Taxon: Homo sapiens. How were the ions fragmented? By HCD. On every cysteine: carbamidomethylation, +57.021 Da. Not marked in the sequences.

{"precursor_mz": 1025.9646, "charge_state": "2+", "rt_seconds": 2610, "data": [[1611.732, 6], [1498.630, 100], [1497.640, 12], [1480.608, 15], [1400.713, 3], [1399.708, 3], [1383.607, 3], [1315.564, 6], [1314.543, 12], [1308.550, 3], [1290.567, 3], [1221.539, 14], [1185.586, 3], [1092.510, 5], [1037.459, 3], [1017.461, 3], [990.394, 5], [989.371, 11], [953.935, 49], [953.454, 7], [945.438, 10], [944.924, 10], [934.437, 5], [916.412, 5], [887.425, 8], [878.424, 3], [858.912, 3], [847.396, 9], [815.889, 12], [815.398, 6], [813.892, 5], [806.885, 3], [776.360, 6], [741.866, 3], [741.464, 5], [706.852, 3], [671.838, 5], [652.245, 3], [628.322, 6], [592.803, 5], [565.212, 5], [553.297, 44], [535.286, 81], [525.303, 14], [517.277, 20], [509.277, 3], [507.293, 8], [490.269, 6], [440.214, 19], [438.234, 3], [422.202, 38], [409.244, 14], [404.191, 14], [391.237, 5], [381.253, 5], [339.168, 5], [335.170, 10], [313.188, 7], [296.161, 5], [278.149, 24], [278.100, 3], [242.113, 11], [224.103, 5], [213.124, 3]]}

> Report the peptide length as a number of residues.
Number of residues: 21.

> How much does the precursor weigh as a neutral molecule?
Applying (m/z − 1.00728) × 2 yields 2049.915 Da.

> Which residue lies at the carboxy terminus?
The residue is aspartate (D).

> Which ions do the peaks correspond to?
1498.630 y15, 535.286 b6-H2O, 953.935 y19++, 553.297 b6, 422.202 b5-H2O, 278.149 int(PPT-H2O), 440.214 b5, 1480.608 y15-H2O, 409.244 int(PPTI), 525.303 a6, 1314.543 y13, 242.113 b3, 989.371 y10, 944.924 y19-H2O++, 887.425 b18++, 1611.732 y16, 224.103 b3-H2O, 296.161 int(PPT), 339.168 b4, 565.212 y6, 813.892 b17-H2O++, 278.100 y3, 1400.713 b14 isotope, 1399.708 b14, 652.245 y7, 1017.461 precursor-NH3++, 878.424 b18-H2O++

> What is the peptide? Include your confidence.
{"SGPPTIPSPLDHEASSAESGD": "99%"}

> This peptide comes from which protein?
Reticulon-1 (RTN1, Q16799), residues 390 to 410.

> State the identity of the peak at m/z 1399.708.
It is b14 at m/z 1399.708: the first 14 residues (SGPPTIPSPLDHEA), charge 1+.

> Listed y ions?
y3, y6, y7, y10, y13, y15, y16 and y19.

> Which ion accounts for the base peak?
The signal at m/z 1498.630 corresponds to y15, namely the last 15 residues (PSPLDHEASSAESGD), charge 1+.